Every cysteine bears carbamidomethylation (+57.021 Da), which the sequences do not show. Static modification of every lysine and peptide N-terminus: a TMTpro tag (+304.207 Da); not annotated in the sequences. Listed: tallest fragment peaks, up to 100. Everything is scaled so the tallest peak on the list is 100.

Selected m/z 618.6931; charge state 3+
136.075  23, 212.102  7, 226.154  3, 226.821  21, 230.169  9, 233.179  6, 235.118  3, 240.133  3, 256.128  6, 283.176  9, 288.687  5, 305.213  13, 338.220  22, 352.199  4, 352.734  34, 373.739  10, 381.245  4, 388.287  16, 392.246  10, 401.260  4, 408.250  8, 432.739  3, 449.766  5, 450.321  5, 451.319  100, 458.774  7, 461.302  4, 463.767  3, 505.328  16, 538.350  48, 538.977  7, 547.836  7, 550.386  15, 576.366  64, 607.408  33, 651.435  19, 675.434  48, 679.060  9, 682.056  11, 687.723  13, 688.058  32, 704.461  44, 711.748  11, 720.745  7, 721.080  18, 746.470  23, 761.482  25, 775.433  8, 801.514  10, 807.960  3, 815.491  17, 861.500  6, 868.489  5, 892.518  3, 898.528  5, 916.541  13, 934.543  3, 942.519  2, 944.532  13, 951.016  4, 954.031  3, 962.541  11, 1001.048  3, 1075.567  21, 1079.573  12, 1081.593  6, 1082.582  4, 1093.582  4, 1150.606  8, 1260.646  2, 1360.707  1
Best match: SIAVAS[Formyl]TMGPGVK
Certainty: 65%
Other candidates: SIAVAST[Formyl]MGPGVK - 25%
The doubt is over which residue is modified.
From protein: Large ribosomal subunit protein uL1 (rplA, Q6MJ04) | Organism: Bdellovibrio bacteriovorus
Fragment assignments under the best match:
451.319 y1
576.366 b3
675.434 b4
704.461 y4
352.734 y4^2
607.408 y3
761.482 y5
746.470 b5
1075.567 b8-18
505.328 b2
550.386 y2
944.532 b7-18
305.213 whole tag
962.541 b7
392.246 b1
1150.606 b9
212.102 GPG internal
861.500 b6
381.245 y5^2
1093.582 b8
892.518 y6

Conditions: The proteins underwent trypsin digestion. Spectra were acquired on Orbitrap Fusion Lumos.